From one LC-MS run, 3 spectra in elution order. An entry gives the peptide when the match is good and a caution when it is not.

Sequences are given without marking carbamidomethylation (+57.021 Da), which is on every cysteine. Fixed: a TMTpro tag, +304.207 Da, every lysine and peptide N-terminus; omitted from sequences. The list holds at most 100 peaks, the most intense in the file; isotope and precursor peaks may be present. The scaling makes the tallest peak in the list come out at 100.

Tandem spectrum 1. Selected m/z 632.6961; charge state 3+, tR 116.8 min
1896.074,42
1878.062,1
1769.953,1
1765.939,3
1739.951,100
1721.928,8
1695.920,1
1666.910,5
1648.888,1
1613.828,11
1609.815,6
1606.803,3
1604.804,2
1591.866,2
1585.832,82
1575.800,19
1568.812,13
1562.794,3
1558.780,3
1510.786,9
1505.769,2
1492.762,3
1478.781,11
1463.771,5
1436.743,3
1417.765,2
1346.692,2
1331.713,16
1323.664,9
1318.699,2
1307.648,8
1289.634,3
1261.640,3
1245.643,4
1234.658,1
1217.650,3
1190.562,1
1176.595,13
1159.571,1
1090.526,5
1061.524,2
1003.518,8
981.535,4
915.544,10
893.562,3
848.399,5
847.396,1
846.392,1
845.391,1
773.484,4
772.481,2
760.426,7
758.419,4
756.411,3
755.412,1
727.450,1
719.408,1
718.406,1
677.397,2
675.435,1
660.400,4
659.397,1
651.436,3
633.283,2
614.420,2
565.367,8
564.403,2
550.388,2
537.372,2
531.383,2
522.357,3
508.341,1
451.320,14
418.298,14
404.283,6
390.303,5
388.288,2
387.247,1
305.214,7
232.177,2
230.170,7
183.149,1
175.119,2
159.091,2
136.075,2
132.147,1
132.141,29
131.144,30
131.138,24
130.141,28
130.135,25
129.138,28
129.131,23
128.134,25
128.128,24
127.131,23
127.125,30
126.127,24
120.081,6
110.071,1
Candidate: LFPGFDLETVK, carrying a sodium ion in place of a proton (+21.982 Da) at an undetermined site
Match confidence: 90%
Lower-ranked matches: none
Interpreted peaks: [(451.32, "y1"), (550.39, "y2"), (651.44, "y3"), (915.54, "y5"), (1234.66, "y8"), (1331.71, "y9"), (1478.78, "y10"), (418.30, "b1"), (565.37, "b2"), (981.54, "b6"), (1245.64, "b8"), (1346.69, "b9"), (390.30, "a1"), (537.37, "a2"), (1217.65, "a8"), (1318.70, "a9"), (1896.07, "prec"), (120.08, "imm. F"), (305.21, "intact tag"), (126.13, "tag reporter"), (127.13, "tag reporter"), (127.13, "tag reporter"), (128.13, "tag reporter"), (128.13, "tag reporter"), (129.13, "tag reporter"), (129.14, "tag reporter"), (130.14, "tag reporter"), (130.14, "tag reporter"), (131.14, "tag reporter"), (131.14, "tag reporter"), (132.14, "tag reporter"), (132.15, "tag reporter")]

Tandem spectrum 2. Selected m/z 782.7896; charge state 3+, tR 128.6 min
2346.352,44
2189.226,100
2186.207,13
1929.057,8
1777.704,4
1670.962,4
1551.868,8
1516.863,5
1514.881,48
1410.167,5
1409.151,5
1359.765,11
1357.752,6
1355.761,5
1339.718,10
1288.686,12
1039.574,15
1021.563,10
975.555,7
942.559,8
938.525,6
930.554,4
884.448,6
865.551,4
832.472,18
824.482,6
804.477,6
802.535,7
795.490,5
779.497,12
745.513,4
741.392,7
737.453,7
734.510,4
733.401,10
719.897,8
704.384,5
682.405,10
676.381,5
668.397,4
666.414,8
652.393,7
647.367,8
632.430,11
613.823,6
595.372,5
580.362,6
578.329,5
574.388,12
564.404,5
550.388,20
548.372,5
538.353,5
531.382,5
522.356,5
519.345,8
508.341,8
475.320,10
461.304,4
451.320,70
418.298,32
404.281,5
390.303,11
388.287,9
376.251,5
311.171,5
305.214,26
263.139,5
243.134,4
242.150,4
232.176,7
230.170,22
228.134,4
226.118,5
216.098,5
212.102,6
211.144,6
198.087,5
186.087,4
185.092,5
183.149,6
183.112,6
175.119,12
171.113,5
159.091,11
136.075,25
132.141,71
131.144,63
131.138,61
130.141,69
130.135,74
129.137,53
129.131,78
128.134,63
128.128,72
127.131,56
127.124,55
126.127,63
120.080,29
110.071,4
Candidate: none found

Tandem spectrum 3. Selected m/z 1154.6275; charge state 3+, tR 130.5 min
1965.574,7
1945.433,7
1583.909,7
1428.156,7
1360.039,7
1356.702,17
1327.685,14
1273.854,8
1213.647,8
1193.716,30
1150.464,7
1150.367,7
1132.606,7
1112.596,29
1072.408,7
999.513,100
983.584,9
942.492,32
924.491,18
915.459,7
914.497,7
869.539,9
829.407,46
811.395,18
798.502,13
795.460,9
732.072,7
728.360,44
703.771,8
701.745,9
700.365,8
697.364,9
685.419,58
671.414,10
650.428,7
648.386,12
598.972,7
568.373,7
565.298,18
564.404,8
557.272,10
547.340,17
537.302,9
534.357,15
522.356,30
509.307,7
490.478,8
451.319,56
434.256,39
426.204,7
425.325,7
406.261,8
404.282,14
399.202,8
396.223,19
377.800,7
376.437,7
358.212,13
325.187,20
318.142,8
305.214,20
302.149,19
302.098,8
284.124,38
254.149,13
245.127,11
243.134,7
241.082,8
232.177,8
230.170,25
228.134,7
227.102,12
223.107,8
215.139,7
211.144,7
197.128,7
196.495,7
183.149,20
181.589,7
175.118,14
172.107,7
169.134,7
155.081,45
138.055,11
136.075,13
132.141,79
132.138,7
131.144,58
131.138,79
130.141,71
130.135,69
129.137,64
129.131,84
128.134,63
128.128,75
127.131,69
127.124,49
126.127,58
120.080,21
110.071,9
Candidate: EMYTLGITNFPIPGEPGFPLNAIYAK
Match confidence: 99%
Lower-ranked matches: none
Interpreted peaks: [(451.32, "y1"), (522.36, "y2"), (685.42, "y3"), (798.50, "y4"), (869.54, "y5"), (983.58, "y6"), (1193.72, "y8"), (434.26, "b1"), (565.30, "b2"), (728.36, "b3"), (829.41, "b4"), (942.49, "b5"), (999.51, "b6"), (1112.60, "b7"), (1213.65, "b8"), (1327.69, "b9"), (811.40, "b4-H2O"), (406.26, "a1"), (537.30, "a2"), (700.37, "a3"), (914.50, "a5"), (155.08, "int. PG"), (183.15, "int. PI-CO"), (197.13, "int. TL-H2O"), (211.14, "int. PI"), (215.14, "int. TL"), (227.10, "int. EP"), (228.13, "int. LN"), (245.13, "int. FP"), (284.12, "int. PGE"), (302.15, "int. PGF"), (325.19, "int. PLN"), (358.21, "int. FPI"), (396.22, "int. PLNA"), (399.20, "int. PGFP"), (509.31, "int. PLNAI"), (120.08, "imm. F"), (136.08, "imm. Y"), (305.21, "intact tag"), (126.13, "tag reporter"), (127.12, "tag reporter"), (127.13, "tag reporter"), (128.13, "tag reporter"), (128.13, "tag reporter"), (129.13, "tag reporter"), (129.14, "tag reporter"), (130.14, "tag reporter"), (130.14, "tag reporter"), (131.14, "tag reporter"), (131.14, "tag reporter"), (132.14, "tag reporter"), (132.14, "tag reporter")]

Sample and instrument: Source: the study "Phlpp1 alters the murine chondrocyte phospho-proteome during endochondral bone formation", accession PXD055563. The biological material was derived from Mus musculus. Recorded for this sample: material: chondrocytes; extract: total protein (unenriched); fraction: 05. For digestion, trypsin was used. The instrument was Orbitrap Fusion Lumos.